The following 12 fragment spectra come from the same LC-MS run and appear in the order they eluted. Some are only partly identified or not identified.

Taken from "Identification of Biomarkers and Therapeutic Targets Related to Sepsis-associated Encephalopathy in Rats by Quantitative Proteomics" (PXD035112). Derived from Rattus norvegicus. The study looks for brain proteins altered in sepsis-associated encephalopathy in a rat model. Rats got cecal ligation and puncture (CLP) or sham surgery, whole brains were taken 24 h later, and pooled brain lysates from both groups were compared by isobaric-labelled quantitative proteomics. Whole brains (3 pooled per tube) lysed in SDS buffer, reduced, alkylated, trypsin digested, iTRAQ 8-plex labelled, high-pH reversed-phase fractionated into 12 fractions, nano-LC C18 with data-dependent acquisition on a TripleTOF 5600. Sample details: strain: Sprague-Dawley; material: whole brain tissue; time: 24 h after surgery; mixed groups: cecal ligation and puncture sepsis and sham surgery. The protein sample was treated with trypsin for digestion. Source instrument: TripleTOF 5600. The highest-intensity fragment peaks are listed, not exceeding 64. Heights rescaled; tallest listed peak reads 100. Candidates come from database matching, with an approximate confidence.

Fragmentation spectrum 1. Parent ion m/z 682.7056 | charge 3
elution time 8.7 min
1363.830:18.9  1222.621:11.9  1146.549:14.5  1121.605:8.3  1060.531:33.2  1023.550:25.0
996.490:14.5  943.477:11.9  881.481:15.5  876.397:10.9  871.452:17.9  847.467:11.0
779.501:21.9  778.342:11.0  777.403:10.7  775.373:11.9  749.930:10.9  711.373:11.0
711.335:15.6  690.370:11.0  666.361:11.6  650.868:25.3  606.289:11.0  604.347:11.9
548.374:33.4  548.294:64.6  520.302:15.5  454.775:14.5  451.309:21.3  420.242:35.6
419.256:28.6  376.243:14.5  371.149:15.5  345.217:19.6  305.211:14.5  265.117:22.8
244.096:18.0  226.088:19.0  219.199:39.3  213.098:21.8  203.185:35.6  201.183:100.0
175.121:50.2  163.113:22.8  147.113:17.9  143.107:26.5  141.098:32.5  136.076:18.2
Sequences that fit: {"[iTRAQ8plex]-NEYLQADEATK[iTRAQ8plex]R": "99%"}
Matched intensity: 25%
Observed mass: 2045.095 Da
Peak identities:
175.121 → y1
779.501 → y4
454.775 → y5^2
419.256 → b1
548.294 → b2
711.373 → b3
1023.550 → b6
520.302 → a2
136.076 → imm(Y)
305.211 → intact tag

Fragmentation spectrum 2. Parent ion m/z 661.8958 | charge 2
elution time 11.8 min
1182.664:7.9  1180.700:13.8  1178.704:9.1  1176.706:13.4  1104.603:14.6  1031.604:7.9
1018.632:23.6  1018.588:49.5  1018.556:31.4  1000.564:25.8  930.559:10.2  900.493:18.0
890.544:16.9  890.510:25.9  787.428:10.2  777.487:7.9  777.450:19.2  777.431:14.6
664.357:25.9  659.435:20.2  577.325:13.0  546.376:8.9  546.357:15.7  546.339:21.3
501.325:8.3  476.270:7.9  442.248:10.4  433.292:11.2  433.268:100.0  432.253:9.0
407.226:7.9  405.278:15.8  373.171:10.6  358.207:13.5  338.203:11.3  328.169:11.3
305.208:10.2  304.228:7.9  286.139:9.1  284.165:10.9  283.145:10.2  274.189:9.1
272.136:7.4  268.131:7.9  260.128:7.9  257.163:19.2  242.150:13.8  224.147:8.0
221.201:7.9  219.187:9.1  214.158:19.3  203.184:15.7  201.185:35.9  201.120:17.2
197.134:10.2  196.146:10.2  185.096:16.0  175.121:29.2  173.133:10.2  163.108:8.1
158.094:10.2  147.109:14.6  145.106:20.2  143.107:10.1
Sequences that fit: {"[iTRAQ8plex]-QILSTTTVR": "99%"}
Matched intensity: 32%
Observed mass: 1321.777 Da
Peak identities:
175.121 → y1
274.189 → y2
577.325 → y5
664.357 → y6
777.450 → y7
890.544 → y8
433.268 → b1
546.357 → b2
659.435 → b3
158.094 → y1-17
257.163 → y2-17
358.207 → y3-17
930.559 → b6-18
1031.604 → b7-18
405.278 → a1

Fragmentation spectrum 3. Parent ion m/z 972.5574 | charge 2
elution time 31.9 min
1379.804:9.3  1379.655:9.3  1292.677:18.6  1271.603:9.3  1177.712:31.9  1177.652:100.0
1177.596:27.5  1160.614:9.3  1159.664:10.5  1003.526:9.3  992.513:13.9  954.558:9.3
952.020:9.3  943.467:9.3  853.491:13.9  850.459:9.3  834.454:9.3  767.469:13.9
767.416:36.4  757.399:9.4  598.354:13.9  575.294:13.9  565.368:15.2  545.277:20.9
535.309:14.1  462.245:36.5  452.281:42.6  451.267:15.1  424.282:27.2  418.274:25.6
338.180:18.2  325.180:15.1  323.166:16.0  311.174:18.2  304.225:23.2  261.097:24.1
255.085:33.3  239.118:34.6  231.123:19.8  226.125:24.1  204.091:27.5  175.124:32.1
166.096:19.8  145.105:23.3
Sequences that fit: {"[iTRAQ8plex]-FLSDPQVHTVLVER": "90%"}
Matched intensity: 40%
Observed mass: 1943.100 Da
Peak identities:
853.491 → y7
1177.652 → y10
1292.677 → y11
452.281 → b1
565.368 → b2
767.416 → b4
992.513 → b6
598.354 → y5-17
1159.664 → y10-18
1160.614 → y10-17
424.282 → a1
338.180 → int VHT
451.267 → int HTVL
462.245 → int PQVH

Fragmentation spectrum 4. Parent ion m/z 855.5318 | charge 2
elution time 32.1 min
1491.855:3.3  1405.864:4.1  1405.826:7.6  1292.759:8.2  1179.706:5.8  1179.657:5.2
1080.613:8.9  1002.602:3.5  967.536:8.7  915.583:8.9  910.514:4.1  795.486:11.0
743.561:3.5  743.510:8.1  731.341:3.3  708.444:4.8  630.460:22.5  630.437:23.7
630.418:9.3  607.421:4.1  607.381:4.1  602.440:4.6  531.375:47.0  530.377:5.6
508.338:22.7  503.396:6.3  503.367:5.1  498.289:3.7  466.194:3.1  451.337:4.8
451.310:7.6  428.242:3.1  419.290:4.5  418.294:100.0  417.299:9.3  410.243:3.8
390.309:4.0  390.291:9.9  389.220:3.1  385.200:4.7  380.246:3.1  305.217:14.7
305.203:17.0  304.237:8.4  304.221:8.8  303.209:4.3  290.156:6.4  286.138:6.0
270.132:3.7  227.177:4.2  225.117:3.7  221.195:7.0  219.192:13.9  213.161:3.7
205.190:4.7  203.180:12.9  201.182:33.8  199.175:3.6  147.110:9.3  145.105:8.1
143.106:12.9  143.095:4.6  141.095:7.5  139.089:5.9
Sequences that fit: {"[iTRAQ8plex]-LIVIGDSTVGK[iTRAQ8plex]": "99%"}
Matched intensity: 45%
Observed mass: 1709.049 Da
Peak identities:
451.310 → y1
508.338 → y2
708.444 → y4
795.486 → y5
910.514 → y6
967.536 → y7
1080.613 → y8
1179.706 → y9
1292.759 → y10
418.294 → b1
531.375 → b2
630.460 → b3
915.583 → b6
1002.602 → b7
390.309 → a1
503.396 → a2
286.138 → int IGD

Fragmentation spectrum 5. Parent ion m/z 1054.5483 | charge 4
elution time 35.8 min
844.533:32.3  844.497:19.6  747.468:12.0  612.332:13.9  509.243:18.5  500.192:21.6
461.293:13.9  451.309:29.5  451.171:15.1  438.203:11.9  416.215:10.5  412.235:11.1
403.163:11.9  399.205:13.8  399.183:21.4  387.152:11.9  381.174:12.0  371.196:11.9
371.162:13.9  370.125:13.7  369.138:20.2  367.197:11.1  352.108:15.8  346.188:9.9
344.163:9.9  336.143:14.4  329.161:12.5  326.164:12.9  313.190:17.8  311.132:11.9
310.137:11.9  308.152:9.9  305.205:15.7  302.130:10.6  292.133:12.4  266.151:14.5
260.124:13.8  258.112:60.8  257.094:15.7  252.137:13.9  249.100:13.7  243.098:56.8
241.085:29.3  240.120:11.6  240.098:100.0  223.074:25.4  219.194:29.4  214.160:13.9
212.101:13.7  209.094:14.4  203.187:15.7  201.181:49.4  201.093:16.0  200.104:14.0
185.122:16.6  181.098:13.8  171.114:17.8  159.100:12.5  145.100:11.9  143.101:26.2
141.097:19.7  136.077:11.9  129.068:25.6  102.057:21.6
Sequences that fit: {"[Acetyl]-AEQEPTAEQLAQIAAENEEDEHSVNYK[iTRAQ8plex]PPAQK[iTRAQ8plex]": "60%", "something else": "40%"}
Observed mass: 4214.164 Da
Peak identities:
747.468 → y4
844.533 → y5
243.098 → b2
371.162 → b3
500.192 → b4
136.077 → imm(Y)

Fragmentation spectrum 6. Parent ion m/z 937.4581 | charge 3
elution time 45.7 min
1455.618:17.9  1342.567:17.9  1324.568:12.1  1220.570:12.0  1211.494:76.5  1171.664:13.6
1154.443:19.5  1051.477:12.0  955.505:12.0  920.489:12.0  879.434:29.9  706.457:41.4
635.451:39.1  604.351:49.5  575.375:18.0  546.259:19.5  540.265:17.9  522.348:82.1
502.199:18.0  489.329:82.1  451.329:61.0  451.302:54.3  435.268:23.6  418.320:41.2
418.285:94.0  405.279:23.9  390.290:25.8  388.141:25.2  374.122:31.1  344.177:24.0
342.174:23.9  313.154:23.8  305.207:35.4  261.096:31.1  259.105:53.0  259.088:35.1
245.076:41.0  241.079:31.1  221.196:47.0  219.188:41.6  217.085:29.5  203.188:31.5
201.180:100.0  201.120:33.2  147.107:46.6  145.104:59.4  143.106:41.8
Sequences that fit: {"[iTRAQ8plex]-LADC[Carbamidomethyl]DC[Carbamidomethyl]DGMLDEEEFALAK[iTRAQ8plex]": "90%"}
Matched intensity: 22%
Observed mass: 2809.352 Da
Peak identities:
522.348 → y2
635.451 → y3
489.329 → b2
604.351 → b3
879.434 → b5
1211.494 → b8
1455.618 → b10

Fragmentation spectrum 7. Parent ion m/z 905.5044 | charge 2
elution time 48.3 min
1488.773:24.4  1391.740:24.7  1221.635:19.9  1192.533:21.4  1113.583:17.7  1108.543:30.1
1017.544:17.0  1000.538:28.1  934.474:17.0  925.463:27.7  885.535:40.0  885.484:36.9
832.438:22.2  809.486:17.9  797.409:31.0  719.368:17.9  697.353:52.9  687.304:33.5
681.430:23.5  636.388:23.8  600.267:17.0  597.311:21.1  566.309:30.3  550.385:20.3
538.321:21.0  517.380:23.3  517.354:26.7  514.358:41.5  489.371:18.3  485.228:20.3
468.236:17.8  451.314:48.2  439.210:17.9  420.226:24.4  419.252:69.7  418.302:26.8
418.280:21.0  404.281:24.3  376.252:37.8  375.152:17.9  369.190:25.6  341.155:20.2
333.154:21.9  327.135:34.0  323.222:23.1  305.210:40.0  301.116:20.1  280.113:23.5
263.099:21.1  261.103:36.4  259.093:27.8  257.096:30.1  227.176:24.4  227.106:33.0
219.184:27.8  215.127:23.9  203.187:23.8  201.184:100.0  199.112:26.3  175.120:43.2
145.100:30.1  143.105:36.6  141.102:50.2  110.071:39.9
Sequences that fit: {"[iTRAQ8plex]-NFMLDANGELLIR": "90%"}
Matched intensity: 19%
Observed mass: 1808.994 Da
Peak identities:
175.120 → y1
514.358 → y4
1000.538 → y9
1391.740 → y12
419.252 → b1
697.353 → b3
925.463 → b5
538.321 → a2
305.210 → intact tag

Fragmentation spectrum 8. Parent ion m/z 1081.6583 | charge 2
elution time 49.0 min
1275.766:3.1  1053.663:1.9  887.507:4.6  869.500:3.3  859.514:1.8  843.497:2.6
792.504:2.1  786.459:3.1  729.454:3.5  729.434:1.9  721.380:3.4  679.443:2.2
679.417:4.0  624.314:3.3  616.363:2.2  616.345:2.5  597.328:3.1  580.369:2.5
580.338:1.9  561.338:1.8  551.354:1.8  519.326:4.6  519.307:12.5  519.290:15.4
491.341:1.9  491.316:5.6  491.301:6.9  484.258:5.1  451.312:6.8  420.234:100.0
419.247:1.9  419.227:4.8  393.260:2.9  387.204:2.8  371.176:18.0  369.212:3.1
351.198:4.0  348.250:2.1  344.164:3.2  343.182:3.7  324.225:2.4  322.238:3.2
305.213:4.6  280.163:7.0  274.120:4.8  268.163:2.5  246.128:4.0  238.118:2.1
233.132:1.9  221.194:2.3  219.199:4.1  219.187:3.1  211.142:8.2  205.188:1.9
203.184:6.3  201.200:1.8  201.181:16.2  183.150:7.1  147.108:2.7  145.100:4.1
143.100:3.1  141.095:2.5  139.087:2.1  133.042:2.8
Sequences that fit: {"[iTRAQ8plex]-DVPLGTPLC[Carbamidomethyl]IIVEK[iTRAQ8plex]": "99%"}
Matched intensity: 55%
Observed mass: 2161.302 Da
Peak identities:
451.312 → y1
580.369 → y2
679.417 → y3
792.504 → y4
1275.766 → y8
420.234 → b1
519.307 → b2
616.363 → b3
729.454 → b4
786.459 → b5
887.507 → b6
869.500 → b6-18
491.316 → a2
859.514 → a6
183.150 → int PL-28
211.142 → int PL
246.128 → int LC[Carbamidomethyl]-28
268.163 → int PLG
274.120 → int LC[Carbamidomethyl]
369.212 → int PLGT
387.204 → int LC[Carbamidomethyl]I
484.258 → int PLC[Carbamidomethyl]I
133.042 → imm(C(cam))
305.213 → intact tag

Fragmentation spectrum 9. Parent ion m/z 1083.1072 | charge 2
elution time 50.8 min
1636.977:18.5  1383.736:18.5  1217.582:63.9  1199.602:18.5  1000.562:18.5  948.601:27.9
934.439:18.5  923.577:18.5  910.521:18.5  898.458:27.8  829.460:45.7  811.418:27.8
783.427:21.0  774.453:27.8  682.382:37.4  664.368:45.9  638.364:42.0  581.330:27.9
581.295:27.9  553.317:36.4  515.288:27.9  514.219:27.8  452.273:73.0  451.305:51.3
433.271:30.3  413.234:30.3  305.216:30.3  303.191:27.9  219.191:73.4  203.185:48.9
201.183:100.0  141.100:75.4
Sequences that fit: {"[iTRAQ8plex]-FETFC[Carbamidomethyl]LDPSLVTK[iTRAQ8plex]": "90%"}
Matched intensity: 26%
Observed mass: 2164.200 Da
Peak identities:
948.601 → y6
452.273 → b1
581.330 → b2
682.382 → b3
1217.582 → b7
664.368 → b3-18
811.418 → b4-18

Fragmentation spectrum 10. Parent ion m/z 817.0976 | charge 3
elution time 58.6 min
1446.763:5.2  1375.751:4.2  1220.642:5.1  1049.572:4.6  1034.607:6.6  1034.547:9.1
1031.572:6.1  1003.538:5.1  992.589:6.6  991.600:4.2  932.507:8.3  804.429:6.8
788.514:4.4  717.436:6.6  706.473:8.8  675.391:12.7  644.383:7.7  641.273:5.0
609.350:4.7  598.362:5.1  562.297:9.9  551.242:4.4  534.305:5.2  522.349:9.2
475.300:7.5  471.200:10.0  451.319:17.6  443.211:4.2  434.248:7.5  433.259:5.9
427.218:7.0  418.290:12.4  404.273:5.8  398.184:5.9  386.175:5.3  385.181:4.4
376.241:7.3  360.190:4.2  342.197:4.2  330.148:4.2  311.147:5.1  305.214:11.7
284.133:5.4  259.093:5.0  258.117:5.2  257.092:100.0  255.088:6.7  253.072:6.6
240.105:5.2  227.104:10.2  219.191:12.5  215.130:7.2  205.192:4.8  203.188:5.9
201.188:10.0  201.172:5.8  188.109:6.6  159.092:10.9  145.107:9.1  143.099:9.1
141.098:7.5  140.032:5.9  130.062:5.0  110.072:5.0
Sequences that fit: {"[iTRAQ8plex]-AGELEQAPEWPFTLSISNR": "90%"}
Matched intensity: 14%
Observed mass: 2448.271 Da
Peak identities:
1034.547 → y9
1220.642 → y10
1446.763 → y12
675.391 → b4
804.429 → b5
932.507 → b6
1003.538 → b7
159.092 → imm(W)
305.214 → intact tag

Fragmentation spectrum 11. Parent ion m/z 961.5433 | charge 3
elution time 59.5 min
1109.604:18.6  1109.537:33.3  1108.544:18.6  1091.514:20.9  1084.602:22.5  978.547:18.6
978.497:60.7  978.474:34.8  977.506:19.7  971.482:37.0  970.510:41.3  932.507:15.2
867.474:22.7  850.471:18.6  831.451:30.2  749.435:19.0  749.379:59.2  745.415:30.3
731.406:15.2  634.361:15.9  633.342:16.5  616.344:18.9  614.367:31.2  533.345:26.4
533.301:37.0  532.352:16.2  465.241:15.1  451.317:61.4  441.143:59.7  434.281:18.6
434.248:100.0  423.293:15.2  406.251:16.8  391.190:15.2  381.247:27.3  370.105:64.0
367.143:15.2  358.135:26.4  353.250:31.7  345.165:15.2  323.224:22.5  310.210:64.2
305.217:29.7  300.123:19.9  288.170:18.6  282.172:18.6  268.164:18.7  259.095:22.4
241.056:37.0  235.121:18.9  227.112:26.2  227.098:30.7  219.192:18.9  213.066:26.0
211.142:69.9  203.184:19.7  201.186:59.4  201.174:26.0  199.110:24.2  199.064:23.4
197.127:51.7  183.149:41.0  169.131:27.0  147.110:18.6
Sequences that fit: {"[iTRAQ8plex]-EVTDTQMPLVAPVILPEMYK[iTRAQ8plex]": "90%"}
Matched intensity: 26%
Observed mass: 2881.608 Da
Peak identities:
451.317 → y1
614.367 → y2
745.415 → y3
1084.602 → y6
434.248 → b1
634.361 → b3
749.379 → b4
978.497 → b6
1109.537 → b7
434.281 → y1-17
616.344 → b3-18
1091.514 → b7-18
406.251 → a1

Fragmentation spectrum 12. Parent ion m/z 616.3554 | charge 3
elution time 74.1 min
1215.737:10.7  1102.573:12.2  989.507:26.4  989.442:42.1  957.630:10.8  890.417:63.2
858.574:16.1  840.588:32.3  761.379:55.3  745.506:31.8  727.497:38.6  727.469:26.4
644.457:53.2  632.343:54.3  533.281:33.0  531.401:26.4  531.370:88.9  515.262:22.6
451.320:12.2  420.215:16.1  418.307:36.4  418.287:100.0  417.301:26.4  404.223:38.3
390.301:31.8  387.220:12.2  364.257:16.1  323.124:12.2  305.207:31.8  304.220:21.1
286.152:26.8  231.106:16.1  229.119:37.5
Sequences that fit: {"[iTRAQ8plex]-ILITIVEEVETQR": "99%"}
Matched intensity: 50%
Observed mass: 1846.044 Da
Peak identities:
404.223 → y3
632.343 → y5
761.379 → y6
890.417 → y7
989.507 → y8
1102.573 → y9
644.457 → b3
745.506 → b4
1215.737 → b8
286.152 → y2-17
515.262 → y4-18
727.497 → b4-18
840.588 → b5-18
390.301 → a1
229.119 → int VE